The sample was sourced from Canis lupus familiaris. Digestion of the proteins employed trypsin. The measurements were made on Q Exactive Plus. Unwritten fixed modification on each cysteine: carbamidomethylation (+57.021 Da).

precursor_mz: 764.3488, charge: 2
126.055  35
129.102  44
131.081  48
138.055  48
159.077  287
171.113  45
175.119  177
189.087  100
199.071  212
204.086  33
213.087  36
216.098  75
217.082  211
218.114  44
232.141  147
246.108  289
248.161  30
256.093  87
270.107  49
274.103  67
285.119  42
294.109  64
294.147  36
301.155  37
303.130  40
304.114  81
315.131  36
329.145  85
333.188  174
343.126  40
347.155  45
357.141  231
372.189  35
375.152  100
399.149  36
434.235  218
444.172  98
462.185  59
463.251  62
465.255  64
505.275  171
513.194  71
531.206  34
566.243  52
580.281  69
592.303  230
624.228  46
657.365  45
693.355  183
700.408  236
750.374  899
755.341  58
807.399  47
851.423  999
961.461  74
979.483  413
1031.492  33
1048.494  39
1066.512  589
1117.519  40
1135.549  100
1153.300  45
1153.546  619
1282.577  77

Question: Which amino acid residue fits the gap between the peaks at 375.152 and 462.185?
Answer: Between the peaks lies a gap of 87.033, matching serine (S), for which the residue mass is 87.032.

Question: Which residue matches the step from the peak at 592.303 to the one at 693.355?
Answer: Measured gap 101.052 versus residue mass 101.048: a match to threonine (T).

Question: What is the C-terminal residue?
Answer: Arginine, i.e. R.

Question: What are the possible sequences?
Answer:
- TGSESSQTGTSATTGR | 99%

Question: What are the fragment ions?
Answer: 851.423 is y9; 750.374 is y8; 1153.546 is y12; 1066.512 is y11; 979.483 is y10; 246.108 is b3; 159.077 is b2; 357.141 is b4-18; 592.303 is y6; 434.235 is y4; 199.071 is int SE-18; 217.082 is int SE; 693.355 is y7; 175.119 is y1; 333.188 is y3; 505.275 is y5; 232.141 is y2; 375.152 is b4; 189.087 is int TS; 444.172 is b5-18; 256.093 is int GSE-18; 304.114 is int SES; 1282.577 is y13; 216.098 is int SQ; 274.103 is int GSE; 462.185 is b5; 755.341 is precursor-18^2+; 131.081 is a2; 347.155 is a4; 218.114 is a3; 285.119 is int SSQ-18; 303.130 is int SSQ; 1048.494 is y11-18; 531.206 is b6-18

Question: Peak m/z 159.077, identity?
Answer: The peak at m/z 159.077 comes from b2, that is, the first 2 residues (TG), charge 1+.

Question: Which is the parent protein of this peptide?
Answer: Eukaryotic translation initiation factor 4B (EIF4B, A0A8P0SCF6), residues 420 to 435.